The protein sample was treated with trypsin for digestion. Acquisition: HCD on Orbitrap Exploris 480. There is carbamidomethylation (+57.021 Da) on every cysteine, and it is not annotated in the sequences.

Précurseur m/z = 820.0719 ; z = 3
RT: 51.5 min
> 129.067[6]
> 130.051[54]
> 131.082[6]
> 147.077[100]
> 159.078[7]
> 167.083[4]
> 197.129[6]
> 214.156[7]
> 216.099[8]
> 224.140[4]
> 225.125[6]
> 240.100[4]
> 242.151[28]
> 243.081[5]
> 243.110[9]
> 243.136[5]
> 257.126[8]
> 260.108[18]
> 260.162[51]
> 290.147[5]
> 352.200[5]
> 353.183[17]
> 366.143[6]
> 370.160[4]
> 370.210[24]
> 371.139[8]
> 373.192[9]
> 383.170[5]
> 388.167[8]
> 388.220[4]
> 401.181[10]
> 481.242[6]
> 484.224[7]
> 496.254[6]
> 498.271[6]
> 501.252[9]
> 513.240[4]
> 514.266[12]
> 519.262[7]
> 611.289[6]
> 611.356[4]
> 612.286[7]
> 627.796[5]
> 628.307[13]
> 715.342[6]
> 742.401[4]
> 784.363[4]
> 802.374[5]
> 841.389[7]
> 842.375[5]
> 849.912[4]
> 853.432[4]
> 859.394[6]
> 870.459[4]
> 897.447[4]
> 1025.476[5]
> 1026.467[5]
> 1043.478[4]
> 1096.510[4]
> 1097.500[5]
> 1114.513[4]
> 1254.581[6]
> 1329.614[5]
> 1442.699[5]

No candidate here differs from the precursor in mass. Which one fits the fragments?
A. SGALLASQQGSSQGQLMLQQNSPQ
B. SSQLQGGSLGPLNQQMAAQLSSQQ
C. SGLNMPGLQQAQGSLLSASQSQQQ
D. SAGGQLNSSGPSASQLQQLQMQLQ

Best fit: D
Totals of matched b and y ions: 2 for A, 1 for B, 1 for C and 16 for D.

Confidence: 99%
Fragment annotation: 129.067 (y(1)-H2O) | 130.051 (y(1)-NH3) | 131.082 (a(2)) | 147.077 (y(1)) | 159.078 (b(2)) | 216.099 (b(3)) | 242.151 (y(2)-H2O) | 243.110 (internal GGQ) | 243.136 (y(2)-NH3) | 257.126 (internal QQ) | 260.108 (internal QM) | 260.162 (y(2)) | 370.210 (y(3)-H2O) | 373.192 (internal LQM) | 383.170 (b(5)-H2O) | 388.167 (internal QMQ) | 388.220 (y(3)) | 401.181 (b(5)) | 496.254 (b(6)-H2O) | 498.271 (internal QLQQ) | 501.252 (y(4)-H2O) | 514.266 (b(6)) | 519.262 (y(4)) | 611.289 (b(7)-NH3) | 628.307 (b(7)) | 715.342 (b(8)) | 784.363 (b(9)-H2O) | 802.374 (b(9)) | 841.389 (b(10)-H2O) | 842.375 (b(10)-NH3) | 859.394 (b(10)) | 1025.476 (b(12)-H2O) | 1043.478 (b(12)) | 1096.510 (b(13)-H2O) | 1097.500 (b(13)-NH3) | 1114.513 (b(13)) | 1329.614 (b(15)) | 1442.699 (b(16))